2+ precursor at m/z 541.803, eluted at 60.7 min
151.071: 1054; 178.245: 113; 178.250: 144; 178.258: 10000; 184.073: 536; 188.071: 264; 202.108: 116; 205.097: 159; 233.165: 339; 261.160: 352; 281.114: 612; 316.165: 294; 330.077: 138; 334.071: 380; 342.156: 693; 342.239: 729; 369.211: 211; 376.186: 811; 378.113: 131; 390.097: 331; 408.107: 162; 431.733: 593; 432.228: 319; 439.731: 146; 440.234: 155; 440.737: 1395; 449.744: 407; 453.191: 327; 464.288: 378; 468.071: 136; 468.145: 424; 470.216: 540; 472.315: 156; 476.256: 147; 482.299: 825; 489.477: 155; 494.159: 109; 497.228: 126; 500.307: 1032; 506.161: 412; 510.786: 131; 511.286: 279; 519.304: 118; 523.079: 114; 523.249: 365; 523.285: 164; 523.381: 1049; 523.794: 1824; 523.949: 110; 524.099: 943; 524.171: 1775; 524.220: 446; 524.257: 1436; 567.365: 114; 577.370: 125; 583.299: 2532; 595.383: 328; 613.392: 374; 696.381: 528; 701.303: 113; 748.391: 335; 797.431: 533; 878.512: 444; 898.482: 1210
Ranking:
#1 LATTILQHW, 0.99
Mods: none
Molecular formula: C51H79N13O13
Cleavages seen: 7 of 8
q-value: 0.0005
Protein's organism: Homo sapiens
Residues whose order the peaks leave open: L1-A2
Matched peaks: y4 (583.299) | y7-H2O++ (440.737) | y7 (898.482) | b5 (500.307) | b5-H2O (482.299) | y2 (342.156) | y3 (470.216) | y6 (797.431) | y5 (696.381) | b8 (878.512) | y7++ (449.744) | b6 (613.392) | b6-H2O (595.383) | y3-NH3 (453.191) | b4-H2O (369.211) | y1 (205.097) | a5 (472.315) | y8-H2O++ (476.256)

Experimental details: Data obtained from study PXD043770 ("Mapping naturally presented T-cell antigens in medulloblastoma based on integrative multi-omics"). Organism(s): Homo sapiens. Experimental condition: material: brain tumor tissue; clinical group: medulloblastoma; extract: HLA class I immunoprecipitation (W6/32). The peptides were not produced by a protease digestion step. Fragment spectra were generated by CID and measured on Orbitrap Fusion Lumos.